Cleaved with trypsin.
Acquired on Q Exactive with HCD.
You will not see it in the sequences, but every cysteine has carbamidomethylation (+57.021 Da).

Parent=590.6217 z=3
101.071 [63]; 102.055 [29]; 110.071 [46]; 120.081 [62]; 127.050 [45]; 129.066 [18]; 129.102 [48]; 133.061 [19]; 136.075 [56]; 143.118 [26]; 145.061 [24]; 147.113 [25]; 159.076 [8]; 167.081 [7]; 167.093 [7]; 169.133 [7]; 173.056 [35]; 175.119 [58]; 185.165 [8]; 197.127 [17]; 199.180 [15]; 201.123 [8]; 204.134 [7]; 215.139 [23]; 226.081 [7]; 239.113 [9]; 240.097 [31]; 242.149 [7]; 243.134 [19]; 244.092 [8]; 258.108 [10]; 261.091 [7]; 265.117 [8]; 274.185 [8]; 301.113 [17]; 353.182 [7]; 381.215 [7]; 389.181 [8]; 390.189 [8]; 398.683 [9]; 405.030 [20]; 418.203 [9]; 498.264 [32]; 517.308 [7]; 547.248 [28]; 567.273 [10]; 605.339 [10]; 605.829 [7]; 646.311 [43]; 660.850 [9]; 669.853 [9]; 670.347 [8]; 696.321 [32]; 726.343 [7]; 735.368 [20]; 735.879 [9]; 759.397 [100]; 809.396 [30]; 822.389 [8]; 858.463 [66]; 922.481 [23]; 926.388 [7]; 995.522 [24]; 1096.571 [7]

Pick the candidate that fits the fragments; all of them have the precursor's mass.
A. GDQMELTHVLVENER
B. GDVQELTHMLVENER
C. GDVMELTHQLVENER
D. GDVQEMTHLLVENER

Choice A (GDQMELTHVLVENER). b and y ions that find a matching peak: 14 for A, 6 for B, 6 for C and 6 for D.

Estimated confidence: confident, 99%
Fragment matches:
y6: 759.397
y7: 858.463
immonium Q: 101.071
y1: 175.119
immonium H: 110.071
y5: 646.311
b2: 173.056
y8^2: 498.264
immonium E: 102.055
y4: 547.248
a2: 145.061
y8: 995.522
y12^2: 735.368
b3: 301.113
y10^2: 605.339
y11-18^2: 660.850
y3: 418.203
y11^2: 669.853
y9: 1096.571